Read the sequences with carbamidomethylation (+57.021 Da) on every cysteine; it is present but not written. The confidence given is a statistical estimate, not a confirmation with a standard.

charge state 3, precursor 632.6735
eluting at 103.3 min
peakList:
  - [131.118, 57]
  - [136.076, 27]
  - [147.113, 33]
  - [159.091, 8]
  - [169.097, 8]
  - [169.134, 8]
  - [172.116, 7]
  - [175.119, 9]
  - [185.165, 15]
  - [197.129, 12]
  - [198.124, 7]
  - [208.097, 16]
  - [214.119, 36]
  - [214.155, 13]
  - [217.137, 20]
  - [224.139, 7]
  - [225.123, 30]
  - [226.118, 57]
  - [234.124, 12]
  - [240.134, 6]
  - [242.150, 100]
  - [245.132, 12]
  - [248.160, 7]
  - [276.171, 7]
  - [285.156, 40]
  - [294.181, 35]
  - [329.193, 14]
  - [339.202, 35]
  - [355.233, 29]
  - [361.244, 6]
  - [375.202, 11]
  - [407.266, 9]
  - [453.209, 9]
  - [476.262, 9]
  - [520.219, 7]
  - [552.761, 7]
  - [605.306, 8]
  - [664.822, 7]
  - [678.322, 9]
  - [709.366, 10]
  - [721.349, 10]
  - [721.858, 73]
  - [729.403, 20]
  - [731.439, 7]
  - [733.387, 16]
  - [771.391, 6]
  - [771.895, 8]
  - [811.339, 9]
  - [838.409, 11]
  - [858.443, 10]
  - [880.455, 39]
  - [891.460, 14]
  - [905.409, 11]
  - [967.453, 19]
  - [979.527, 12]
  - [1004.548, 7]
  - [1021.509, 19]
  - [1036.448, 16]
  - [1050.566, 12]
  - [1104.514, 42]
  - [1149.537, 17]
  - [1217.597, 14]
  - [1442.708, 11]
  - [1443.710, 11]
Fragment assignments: {"y1": 147.113, "a2": 214.155, "b2-18": 224.139, "b2-17": 225.123, "b2": 242.150, "y2-18": 276.171, "y2": 294.181, "internal PQI": 339.202, "b3": 355.233, "y3": 407.266, "internal PQIH": 476.262, "y9^2": 552.761, "internal PQIHE": 605.306, "y11-17^2": 664.822, "y6": 709.366, "y12^2": 721.858, "y13^2": 771.391, "y13^2 M+1": 771.895, "y7": 838.409, "y8": 967.453, "y9": 1104.514, "y10": 1217.597, "y12": 1442.708, "y12 M+1": 1443.710}
Plausible peptides: {"LQLVPQIHEEGNMLFK": "99%"}
PTMs: none | Elemental formula: C86H138N22O24S | Mass error: +0.6 ppm | Intensity explained: 46% | Cleavages seen: 11 of 15 | From protein: peptidylprolyl isomerase (aip, A0A8C4IUP7) | Residues: 177-192 | Taxon: Dicentrarchus labrax | Order taken from the database: L1-Q2, P5-Q6, G11-M13
Likely co-fragmented peptide: VNAVFGWEITK/2 at m/z 632.34, with b2 214.119, y2 248.160, b3 285.156, y3 361.244, y6 733.387, y7 880.455, y8 979.527, y9 1050.566

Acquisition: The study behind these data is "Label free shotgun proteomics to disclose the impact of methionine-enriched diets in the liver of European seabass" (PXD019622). Derived from Dicentrarchus labrax. Experimental condition: material: liver; time: 85 days of feeding. The protease here was trypsin. Data were collected on Q Exactive.